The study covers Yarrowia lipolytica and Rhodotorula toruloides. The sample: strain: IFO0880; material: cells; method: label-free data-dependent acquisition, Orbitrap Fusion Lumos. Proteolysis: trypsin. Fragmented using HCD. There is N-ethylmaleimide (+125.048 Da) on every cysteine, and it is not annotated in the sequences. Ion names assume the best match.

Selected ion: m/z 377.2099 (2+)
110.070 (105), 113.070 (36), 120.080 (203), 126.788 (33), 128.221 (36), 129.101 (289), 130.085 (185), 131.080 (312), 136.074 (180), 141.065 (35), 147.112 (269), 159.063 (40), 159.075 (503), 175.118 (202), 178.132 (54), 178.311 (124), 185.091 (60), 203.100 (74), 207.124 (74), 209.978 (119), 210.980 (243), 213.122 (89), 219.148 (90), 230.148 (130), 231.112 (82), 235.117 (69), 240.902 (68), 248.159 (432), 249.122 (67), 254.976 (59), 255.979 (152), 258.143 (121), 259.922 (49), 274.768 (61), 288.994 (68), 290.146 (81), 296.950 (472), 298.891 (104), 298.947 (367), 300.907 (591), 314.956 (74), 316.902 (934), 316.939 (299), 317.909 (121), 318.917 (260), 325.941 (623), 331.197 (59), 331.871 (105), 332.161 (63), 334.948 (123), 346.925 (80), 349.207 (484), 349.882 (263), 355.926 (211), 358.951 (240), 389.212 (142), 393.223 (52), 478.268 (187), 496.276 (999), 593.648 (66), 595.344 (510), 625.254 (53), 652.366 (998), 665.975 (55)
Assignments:
  147.112 y1 +K
  248.159 y2 +T
  349.207 y3 +T
  496.276 y4 +F
  595.344 y5 +V
  652.366 y6 +G
  159.075 b2 +TG
  258.143 b3 +V
  129.101 y1-H2O
  130.085 y1-NH3
  331.197 y3-H2O
  478.268 y4-H2O
  141.065 b2-H2O
  131.080 a2
  230.148 a3
  185.091 internal-TT-H2O
  203.100 internal-TT
  231.112 internal-FT-H2O
  249.122 internal-FT
  120.080 imm F
Hits:
1. TGVFTTK 0.99
Modified residues: none
Calculated monoisotopic mass: 752.4069 Da
Matched intensity: 45%
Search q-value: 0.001
Precursor neutral mass: 752.405 Da
Specificity: one end was not made by the enzyme